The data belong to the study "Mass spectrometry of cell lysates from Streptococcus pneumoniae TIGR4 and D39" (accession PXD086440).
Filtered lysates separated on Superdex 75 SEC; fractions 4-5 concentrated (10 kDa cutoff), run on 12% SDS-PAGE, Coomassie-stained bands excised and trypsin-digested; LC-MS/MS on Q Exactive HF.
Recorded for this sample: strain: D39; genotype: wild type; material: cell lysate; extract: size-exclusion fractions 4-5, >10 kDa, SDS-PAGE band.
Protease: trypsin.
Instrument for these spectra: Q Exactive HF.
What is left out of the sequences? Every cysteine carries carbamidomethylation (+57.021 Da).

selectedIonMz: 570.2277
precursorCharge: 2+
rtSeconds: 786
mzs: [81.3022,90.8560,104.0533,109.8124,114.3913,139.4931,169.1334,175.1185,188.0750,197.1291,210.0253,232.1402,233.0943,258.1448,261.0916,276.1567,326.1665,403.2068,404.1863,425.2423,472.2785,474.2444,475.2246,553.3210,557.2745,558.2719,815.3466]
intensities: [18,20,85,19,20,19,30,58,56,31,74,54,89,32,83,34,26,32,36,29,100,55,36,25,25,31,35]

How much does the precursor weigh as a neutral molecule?
(m/z − 1.00728) × 2 = 1138.441 Da.

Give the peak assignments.
104.05 imm. M; 175.12 y(1); 232.14 y(2); 233.09 a(2); 261.09 b(2); 403.21 y(4); 474.24 y(5)

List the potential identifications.
MEEEM(+15.99)AGNGR (98%)

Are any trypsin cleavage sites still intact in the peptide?
No, none.

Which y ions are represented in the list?
y1, y2, y4 and y5.